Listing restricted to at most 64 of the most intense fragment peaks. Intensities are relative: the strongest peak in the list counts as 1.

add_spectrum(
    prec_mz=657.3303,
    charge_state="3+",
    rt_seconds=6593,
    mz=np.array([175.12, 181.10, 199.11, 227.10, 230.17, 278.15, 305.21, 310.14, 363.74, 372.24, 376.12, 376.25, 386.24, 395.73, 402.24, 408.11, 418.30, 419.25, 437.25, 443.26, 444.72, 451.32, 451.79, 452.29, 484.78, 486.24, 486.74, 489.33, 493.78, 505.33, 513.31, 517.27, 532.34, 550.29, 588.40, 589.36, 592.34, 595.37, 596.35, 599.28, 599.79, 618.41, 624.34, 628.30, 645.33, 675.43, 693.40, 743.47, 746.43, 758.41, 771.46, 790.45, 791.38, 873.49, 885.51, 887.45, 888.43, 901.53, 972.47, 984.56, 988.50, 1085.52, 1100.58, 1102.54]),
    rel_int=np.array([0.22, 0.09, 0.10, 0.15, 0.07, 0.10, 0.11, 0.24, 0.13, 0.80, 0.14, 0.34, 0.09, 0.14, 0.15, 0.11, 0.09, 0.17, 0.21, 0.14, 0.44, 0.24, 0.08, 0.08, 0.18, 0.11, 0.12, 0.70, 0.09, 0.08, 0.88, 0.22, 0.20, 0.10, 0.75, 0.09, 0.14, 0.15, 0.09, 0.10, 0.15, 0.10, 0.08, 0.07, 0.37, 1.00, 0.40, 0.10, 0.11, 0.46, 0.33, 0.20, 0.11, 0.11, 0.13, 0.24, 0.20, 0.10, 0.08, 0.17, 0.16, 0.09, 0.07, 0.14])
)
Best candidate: [+304.2071]-ALVSPET[+79.9663]PPT[+79.9663]PGALR
Chance of being right: 90%
Other candidates: n/a
Modifications: a TMTpro tag on the N-terminus, phosphorylation on T7 and phosphorylation on T10; Monoisotopic mass: 1968.9648 Da; Precursor mass error: +2.2 ppm; Bond coverage: 9 of 14; Stretches of unproven order: P5-E6, P9-T10, P11-L14
Peak assignments: y1 175.12 | PE-CO internal 199.11 | PE internal 227.10 | tag ion 305.21 | T[+79.9663]PP internal 376.12 | b1 376.25 | y8-H3PO4++ 395.73 | PET[+79.9663] internal 408.11 | y8++ 444.72 | y9-H3PO4++ 486.24 | y9-H3PO4++ M+1 486.74 | b2 489.33 | y5 513.31 | b3 588.40 | y6-H3PO4 596.35 | y11-H3PO4++ 599.28 | b4 675.43 | y7-H3PO4 693.40 | y8-H3PO4 790.45 | y7 791.38 | y8 888.43 | b6 901.53 | b7-H3PO4 984.56

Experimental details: Sample details: fraction: 6. The protease used was trypsin. Fragmentation = HCD.